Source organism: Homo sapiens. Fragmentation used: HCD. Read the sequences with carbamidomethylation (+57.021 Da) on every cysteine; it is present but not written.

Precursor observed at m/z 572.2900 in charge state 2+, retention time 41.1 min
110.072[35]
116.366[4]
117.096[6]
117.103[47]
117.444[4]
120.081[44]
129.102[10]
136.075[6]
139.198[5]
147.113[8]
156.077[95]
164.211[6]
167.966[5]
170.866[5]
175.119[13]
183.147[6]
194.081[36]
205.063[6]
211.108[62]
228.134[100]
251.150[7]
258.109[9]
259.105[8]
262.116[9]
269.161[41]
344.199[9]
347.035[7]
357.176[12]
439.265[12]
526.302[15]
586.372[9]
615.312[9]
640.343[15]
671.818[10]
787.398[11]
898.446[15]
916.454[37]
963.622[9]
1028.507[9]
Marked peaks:
- 156.077: y(1)
- 269.161: y(2)
- 439.265: y(4)
- 526.302: y(5)
- 640.343: y(6)
- 916.454: y(8)
- 228.134: b(2)
- 357.176: b(3)
- 251.150: y(2)-H2O
- 898.446: y(8)-H2O
- 211.108: b(2)-NH3
- 258.109: internal QE
- 259.105: internal NSG
- 262.116: internal FN
- 110.072: immonium H
- 120.081: immonium F
What it could be:
- VQEFNSGLLH (90%)
Modified residues: none | Elemental formula: C51H78N14O16 | Explained intensity: 68% | Protein match: AT-rich interactive domain-containing protein 1B (ARID1B, Q8NFD5) | Residues whose order the peaks leave open: V1-Q2, G7-L8